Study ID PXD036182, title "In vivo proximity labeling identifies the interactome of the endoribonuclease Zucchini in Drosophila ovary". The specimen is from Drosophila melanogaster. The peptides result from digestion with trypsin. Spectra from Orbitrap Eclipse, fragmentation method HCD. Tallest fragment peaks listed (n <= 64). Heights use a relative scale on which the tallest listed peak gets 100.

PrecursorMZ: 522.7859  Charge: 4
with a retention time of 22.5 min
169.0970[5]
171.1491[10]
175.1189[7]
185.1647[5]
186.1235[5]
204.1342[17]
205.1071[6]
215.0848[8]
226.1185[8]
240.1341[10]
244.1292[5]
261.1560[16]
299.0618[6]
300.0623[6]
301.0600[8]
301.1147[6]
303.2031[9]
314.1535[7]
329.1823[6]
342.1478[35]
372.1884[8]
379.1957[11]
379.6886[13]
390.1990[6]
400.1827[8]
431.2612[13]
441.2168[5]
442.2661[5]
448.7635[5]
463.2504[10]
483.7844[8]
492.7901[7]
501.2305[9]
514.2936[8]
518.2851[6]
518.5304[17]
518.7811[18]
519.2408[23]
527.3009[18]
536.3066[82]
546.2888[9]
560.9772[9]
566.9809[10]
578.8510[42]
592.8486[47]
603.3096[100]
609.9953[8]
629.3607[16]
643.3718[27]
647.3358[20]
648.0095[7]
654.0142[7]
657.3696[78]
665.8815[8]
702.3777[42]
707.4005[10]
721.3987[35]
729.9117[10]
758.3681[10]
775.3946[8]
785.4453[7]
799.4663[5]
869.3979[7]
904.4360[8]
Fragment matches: 244.1292 -> y_2-NH3; 261.1560 -> y_2; 329.1823 -> b_5 2+; 372.1884 -> y_3-H2O; 379.1957 -> y_6-H2O 2+; 379.6886 -> y_6-NH3 2+; 390.1990 -> y_3; 442.2661 -> b_7 2+; 483.7844 -> b_8-H2O 2+; 492.7901 -> b_8 2+; 501.2305 -> y_4-H2O; 518.2851 -> p-H2O 4+; 518.5304 -> p-NH3 4+; 518.7811 -> p-NH3 4+ isotope; 519.2408 -> y_4; 527.3009 -> b_9-H2O 2+; 536.3066 -> b_9 2+; 566.9809 -> b_14 3+; 592.8486 -> b_10 2+; 603.3096 -> y_10 2+; 609.9953 -> b_15 3+; 647.3358 -> y_5; 648.0095 -> b_16 3+; 721.3987 -> b_12 2+; 758.3681 -> y_6-NH3; 775.3946 -> y_6; 785.4453 -> b_13 2+; 904.4360 -> y_7
Match: RASWRIITSIEQKEENK (0.99)
Formula: C90H150N28O29; Monoisotopic mass: 2087.1124 Da; Precursor mass error: +1.0 ppm; Observed mass: 2087.114 Da; Residues the ladder does not order: R1-R5